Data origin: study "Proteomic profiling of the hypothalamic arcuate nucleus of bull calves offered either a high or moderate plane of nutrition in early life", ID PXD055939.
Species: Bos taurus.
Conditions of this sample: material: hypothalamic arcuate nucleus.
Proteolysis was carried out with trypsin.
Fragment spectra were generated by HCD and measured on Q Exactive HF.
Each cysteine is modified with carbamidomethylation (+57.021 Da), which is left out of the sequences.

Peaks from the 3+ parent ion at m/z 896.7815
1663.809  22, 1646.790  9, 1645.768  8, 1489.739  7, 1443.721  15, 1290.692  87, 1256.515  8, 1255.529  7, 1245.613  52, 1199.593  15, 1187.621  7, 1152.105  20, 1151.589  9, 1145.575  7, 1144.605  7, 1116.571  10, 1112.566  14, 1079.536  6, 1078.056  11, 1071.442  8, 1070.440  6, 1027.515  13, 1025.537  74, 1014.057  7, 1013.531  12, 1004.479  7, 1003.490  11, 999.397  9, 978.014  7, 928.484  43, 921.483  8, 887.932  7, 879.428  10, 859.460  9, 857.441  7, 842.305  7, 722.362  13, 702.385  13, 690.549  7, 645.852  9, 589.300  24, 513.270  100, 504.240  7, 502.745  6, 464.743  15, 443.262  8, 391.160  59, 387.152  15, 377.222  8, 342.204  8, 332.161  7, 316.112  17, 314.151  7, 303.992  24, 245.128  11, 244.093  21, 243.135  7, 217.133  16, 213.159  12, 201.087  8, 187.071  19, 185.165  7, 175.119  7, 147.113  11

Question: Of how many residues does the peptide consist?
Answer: 24 residues long.

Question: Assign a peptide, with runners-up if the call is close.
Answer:
1) ADEAFEALRIEPFSSPPELPDVMK 99%

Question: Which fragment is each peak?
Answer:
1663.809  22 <b15>, 1646.790  9 <b15-NH3>, 1645.768  8 <b15-H2O>, 1489.739  7 <b13>, 1443.721  15 <y13>, 1290.692  87 <?>, 1256.515  8 <?>, 1255.529  7 <?>, 1245.613  52 <b11>, 1199.593  15 <y11>, 1187.621  7 <?>, 1152.105  20 <?>, 1151.589  9 <y20^2>, 1145.575  7 <?>, 1144.605  7 <?>, 1116.571  10 <b10>, 1112.566  14 <y10>, 1079.536  6 <?>, 1078.056  11 <y19^2>, 1071.442  8 <?>, 1070.440  6 <?>, 1027.515  13 <?>, 1025.537  74 <y9>, 1014.057  7 <?>, 1013.531  12 <y18^2>, 1004.479  7 <?>, 1003.490  11 <b9>, 999.397  9 <?>, 978.014  7 <y17^2>, 928.484  43 <y8>, 921.483  8 <y16^2>, 887.932  7 <?>, 879.428  10 <?>, 859.460  9 <?>, 857.441  7 <?>, 842.305  7 <?>, 722.362  13 <y13^2>, 702.385  13 <y6>, 690.549  7 <?>, 645.852  9 <?>, 589.300  24 <y5>, 513.270  100 <y9^2>, 504.240  7 <?>, 502.745  6 <?>, 464.743  15 <y8^2>, 443.262  8 <?>, 391.160  59 <?>, 387.152  15 <b4>, 377.222  8 <y3>, 342.204  8 <?>, 332.161  7 <internal PFS>, 316.112  17 <b3>, 314.151  7 <internal PFS-H2O>, 303.992  24 <?>, 245.128  11 <internal PF>, 244.093  21 <?>, 243.135  7 <internal IE>, 217.133  16 <internal PF-CO>, 213.159  12 <?>, 201.087  8 <internal EA>, 187.071  19 <b2>, 185.165  7 <?>, 175.119  7 <?>, 147.113  11 <y1>

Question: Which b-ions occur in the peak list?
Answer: b2, b3, b4, b9, b10, b11, b13 and b15.

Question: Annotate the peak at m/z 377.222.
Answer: What appears at m/z 377.222 is y3, namely the last 3 residues (VMK), charge 1+.

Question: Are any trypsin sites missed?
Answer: 1; cleavage was missed after R9.